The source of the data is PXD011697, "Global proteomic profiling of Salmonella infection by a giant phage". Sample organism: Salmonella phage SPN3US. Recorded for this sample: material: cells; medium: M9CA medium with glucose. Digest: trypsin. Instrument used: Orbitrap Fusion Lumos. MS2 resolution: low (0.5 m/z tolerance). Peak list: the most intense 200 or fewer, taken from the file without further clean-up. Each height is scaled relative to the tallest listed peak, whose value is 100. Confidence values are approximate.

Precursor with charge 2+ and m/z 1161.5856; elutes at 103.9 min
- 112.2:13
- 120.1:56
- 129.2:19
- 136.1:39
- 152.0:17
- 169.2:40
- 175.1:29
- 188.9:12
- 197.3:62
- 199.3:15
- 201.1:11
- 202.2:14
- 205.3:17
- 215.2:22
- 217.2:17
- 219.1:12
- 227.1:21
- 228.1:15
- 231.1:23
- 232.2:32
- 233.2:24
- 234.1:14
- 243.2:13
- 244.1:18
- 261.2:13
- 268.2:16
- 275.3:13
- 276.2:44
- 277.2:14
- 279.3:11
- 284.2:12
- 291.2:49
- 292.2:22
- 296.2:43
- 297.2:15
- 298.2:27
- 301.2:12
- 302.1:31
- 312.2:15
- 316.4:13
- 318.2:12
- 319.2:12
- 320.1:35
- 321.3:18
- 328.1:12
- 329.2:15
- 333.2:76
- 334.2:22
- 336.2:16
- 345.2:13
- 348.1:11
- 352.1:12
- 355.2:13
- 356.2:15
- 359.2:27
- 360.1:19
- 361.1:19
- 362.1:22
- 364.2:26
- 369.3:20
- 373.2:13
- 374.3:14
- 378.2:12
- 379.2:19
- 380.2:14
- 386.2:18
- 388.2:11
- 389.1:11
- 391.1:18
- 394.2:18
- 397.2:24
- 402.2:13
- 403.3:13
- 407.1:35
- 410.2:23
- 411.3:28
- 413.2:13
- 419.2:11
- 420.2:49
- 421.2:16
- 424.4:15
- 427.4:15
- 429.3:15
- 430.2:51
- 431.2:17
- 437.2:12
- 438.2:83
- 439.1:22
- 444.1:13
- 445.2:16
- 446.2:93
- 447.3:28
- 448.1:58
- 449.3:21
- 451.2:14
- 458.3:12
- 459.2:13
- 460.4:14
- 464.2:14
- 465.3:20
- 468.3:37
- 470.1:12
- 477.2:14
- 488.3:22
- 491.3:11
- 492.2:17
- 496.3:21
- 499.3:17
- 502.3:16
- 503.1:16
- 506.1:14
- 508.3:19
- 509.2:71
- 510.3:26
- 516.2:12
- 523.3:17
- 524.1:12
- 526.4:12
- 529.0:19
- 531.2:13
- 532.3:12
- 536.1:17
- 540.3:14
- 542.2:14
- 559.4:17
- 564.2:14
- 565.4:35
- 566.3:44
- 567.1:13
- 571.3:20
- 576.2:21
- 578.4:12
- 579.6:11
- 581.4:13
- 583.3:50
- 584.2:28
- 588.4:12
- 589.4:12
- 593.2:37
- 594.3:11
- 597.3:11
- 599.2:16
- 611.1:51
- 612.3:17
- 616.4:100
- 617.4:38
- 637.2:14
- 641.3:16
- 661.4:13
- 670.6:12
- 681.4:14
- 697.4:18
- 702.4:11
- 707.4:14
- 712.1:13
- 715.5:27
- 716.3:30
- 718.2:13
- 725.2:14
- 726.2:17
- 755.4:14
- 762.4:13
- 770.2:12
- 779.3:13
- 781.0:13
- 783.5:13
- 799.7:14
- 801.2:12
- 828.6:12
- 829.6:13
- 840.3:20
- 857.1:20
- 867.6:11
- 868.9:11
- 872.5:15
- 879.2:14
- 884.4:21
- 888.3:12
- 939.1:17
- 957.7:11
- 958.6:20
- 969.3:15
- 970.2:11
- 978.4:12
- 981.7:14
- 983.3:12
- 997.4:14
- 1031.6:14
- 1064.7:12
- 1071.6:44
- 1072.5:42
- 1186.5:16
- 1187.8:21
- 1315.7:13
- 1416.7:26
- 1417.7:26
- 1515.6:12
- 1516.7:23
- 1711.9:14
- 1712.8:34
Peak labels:
- y_1+, 175.1
- y_2+, 232.2
- y_3+, 333.2
- y_4+, 446.2
- y_5+, 559.4
- y_6+, 616.4
- y_7+, 715.5
- y_8+, 828.6
- y_10+, 1071.6
- y_12+, 1315.7
- y_13+, 1416.7
- y_16+, 1711.9
- b_3+, 320.1
- b_4+, 391.1
- b_5+, 448.1
- b_6+, 611.1
- y_7-H2O+, 697.4
- b_3-H2O+, 302.1
- b_4-H2O+, 373.2
- b_5-H2O+, 430.2
- b_6-H2O+, 593.2
- b_9-H2O+, 888.3
- a_5+, 420.2
- a_8+, 779.3
- y_9+ or y_18-H2O++, 957.7
- Imm-F, 120.1
- Imm-Y, 136.1
- b_5-H2O+ iso1, 431.2
- y_4+ iso1, 447.3
- b_5+ iso1, 449.3
- b_6-H2O+ iso1, 594.3
- b_6+ iso1, 612.3
- y_6+ iso1, 617.4
- y_13+ iso1, 1417.7
Proposed sequence: N[+0.9840]GFAGYPVVTEDNELVGIITGR
Chance of being right: 90%
Formula: C103H160N26O35
Calculated mass: 2321.1539 Da
Mass error: +1.2 ppm
Matched intensity: 27%
Backbone bonds with an ion: 15 of 21
Order not shown by the fragments: N1-F3, P7-V9, E11-D12, N13-E14